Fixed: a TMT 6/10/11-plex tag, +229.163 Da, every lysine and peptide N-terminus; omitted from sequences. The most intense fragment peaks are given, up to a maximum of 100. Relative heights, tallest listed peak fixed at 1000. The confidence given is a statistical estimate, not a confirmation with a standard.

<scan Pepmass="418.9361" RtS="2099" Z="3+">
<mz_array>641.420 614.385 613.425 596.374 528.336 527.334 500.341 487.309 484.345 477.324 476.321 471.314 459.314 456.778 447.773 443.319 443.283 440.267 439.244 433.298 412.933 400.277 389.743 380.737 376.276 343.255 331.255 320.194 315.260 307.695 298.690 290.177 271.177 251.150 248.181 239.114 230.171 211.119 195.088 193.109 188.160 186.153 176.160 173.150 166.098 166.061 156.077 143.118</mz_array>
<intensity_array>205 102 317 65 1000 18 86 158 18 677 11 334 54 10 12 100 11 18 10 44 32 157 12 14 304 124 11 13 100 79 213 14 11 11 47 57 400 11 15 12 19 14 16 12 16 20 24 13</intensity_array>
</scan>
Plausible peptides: {"IGAGIHTK": "99%"}
Molecular formula: C51[13C]8H101N13[15N]2O14; Theoretical neutral mass: 1253.7862 Da; Mass error: +0.3 ppm; Share of listed intensity explained: 90%; Bond coverage: 7 of 7; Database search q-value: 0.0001
Identified fragments: 211.119 [HT-CO internal]; 230.171 [cleaved tag]; 239.114 [HT internal]; 251.150 [IH internal]; 298.690 [y3-H2O^2+]; 307.695 [y3^2+]; 315.260 [a1]; 343.255 [b1]; 376.276 [y1]; 380.737 [b6-H2O^2+]; 389.743 [b6^2+]; 400.277 [b2]; 412.933 [p-H2O^3+]; 440.267 [b7^2+]; 443.319 [a3]; 447.773 [y7-H2O^2+]; 456.778 [y7^2+]; 459.314 [y2-H2O]; 471.314 [b3]; 477.324 [y2]; 500.341 [a4]; 528.336 [b4]; 596.374 [y3-H2O]; 613.425 [a5]; 614.385 [y3]; 641.420 [b5]

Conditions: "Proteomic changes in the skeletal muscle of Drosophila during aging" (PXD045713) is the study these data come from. Taxonomy: Drosophila melanogaster. Sample details: run type: fraction series; strain: w1118; material: thorax (skeletal muscle), male; mixed conditions: age 1 week and 8 weeks; fraction: 6. The protein sample was treated with trypsin for digestion. Fragmentation by HCD; spectra measured on Orbitrap Fusion.